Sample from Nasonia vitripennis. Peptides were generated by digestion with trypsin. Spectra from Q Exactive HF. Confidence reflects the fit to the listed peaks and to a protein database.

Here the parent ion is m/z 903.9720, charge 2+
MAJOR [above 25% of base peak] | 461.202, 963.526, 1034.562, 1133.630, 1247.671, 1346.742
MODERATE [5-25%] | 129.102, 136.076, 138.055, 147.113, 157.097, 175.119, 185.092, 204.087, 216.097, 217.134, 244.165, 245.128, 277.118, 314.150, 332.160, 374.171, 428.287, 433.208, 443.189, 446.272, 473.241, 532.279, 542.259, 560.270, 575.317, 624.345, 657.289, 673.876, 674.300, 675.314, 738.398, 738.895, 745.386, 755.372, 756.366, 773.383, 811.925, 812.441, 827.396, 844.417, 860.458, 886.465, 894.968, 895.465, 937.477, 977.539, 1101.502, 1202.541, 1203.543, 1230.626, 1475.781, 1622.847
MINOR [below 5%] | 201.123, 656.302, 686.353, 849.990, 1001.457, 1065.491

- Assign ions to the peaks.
  175.119 (y1 +R); 446.272 (y4 +SAI); 575.317 (y5 +E); 963.526 (y8 +PYK); 1034.562 (y9 +A); 1133.630 (y10 +V); 1247.671 (y11 +N); 624.345 (y11(2+)); 1346.742 (y12 +V); 673.876 (y12(2+)); 1475.781 (y13 +E); 738.398 (y13(2+)); 1622.847 (y14 +F); 811.925 (y14(2+)); 860.458 (y15(2+) +P); 185.092 (b2 +SP); 332.160 (b3 +F); 461.202 (b4 +E); 560.270 (b5 +V); 773.383 (b7 +NV); 844.417 (b8 +A); 314.150 (b3-18); 443.189 (b4-18); 542.259 (b5-18); 656.302 (b6-18); 657.289 (b6-17); 755.372 (b7-18); 827.396 (b8-17); 157.097 (a2); 433.208 (a4); 532.279 (a5); 745.386 (a7); 894.968 (p-18(2+)); 895.465 (p-17(2+)); 217.134 (int PF-28); 245.128 (int PF); 277.118 (int FE); 374.171 (int PFE); 473.241 (int PFEV); 686.353 (int PFEVNV); 136.076 (immonium Y); 738.895 (y13(2+) 13C)

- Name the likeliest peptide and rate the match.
  SPFEVNVAPYKESAIR
How sure: 0.99

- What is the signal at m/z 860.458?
  The m/z 860.458 peak is y15(2+), meaning the last 15 residues (PFEVNVAPYKESAIR), charge 2+.

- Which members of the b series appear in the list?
  b2, b3, b4, b5, b7 and b8.